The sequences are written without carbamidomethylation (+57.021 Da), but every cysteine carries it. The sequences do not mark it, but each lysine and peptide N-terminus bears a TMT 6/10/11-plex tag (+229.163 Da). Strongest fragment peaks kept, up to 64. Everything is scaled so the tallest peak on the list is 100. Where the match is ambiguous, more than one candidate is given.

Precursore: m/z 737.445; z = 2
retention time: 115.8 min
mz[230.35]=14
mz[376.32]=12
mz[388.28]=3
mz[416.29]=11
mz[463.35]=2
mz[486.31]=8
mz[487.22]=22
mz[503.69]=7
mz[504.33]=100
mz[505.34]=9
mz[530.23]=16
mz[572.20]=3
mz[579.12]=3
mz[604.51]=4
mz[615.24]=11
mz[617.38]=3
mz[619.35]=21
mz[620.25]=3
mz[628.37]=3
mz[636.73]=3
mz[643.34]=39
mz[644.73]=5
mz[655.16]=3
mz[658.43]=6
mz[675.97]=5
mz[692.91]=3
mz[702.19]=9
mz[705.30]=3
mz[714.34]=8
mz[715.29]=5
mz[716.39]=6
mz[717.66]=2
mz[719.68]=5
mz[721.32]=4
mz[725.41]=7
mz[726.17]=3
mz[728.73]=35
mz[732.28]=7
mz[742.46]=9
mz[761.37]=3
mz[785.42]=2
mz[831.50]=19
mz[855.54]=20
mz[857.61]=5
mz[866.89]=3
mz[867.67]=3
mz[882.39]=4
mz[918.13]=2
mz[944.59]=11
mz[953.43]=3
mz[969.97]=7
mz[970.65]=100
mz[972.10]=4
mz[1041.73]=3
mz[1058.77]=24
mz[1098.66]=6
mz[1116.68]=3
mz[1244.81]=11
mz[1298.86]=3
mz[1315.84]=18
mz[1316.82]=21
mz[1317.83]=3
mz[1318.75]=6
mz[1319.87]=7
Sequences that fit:
- WNLVLDQK, probability 0.99
Mods: only the fixed ones
Formula: C63[13C]8H114N14[15N]2O17
Theoretical neutral mass: 1472.8757 Da
Backbone bonds with an ion: 7 of 7
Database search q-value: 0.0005
Taxon: Paratrimastix pyriformis
Neutral mass: 1472.875 Da
Identified fragments:
376.32	y1
388.28	a1
416.29	b1
486.31	y2-H2O
487.22	y2-NH3
504.33	y2
505.34	y2 13C
530.23	b2
615.24	a3
619.35	y3
620.25	y3 13C
643.34	b3
725.41	b4-NH3
728.73	precursor-H2O^2
742.46	b4
831.50	y5
855.54	b5
944.59	y6
970.65	b6
1058.77	y7
1098.66	b7

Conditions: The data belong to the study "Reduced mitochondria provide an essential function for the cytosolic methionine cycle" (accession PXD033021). The analysed material came from Paratrimastix pyriformis. Recorded for this sample: material: cells; tmt channels: differential centrifugation subcellular fractions (LOPIT). Cleaved with trypsin. Instrument: Orbitrap Fusion; fragmentation: CID. Fragment tolerance: 0.5 m/z.